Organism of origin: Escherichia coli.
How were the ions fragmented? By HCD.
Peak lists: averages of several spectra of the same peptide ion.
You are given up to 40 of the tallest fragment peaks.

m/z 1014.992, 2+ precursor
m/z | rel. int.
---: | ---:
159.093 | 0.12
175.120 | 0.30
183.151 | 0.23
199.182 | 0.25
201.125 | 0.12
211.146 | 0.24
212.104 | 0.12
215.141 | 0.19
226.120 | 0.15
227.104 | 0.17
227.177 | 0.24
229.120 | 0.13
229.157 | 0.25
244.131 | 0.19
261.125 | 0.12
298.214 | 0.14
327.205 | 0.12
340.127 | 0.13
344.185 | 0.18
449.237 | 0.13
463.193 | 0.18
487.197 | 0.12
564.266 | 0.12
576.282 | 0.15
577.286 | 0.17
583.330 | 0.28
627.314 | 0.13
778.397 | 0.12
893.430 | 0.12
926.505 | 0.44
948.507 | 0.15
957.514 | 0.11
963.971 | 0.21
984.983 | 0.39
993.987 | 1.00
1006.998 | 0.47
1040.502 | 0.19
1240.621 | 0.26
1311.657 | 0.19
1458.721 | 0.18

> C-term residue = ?
K, that is, lysine.

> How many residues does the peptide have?
Residue count: 19.

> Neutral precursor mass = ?
Multiplying (m/z − 1.00728) by 2 gives a neutral mass of 2027.969 Da.

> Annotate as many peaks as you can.
y2-17 (244.131); y4 (449.237); internal-DAEF (463.193); y5 (564.266); y10(2+) (577.286); y7 (778.397); y8 (893.430); y9 (1040.502); y11 (1240.621); y12 (1311.657); y13 (1458.721)

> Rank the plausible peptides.
AALDAEFASLFDTLDSTNK
Conf.: 0.98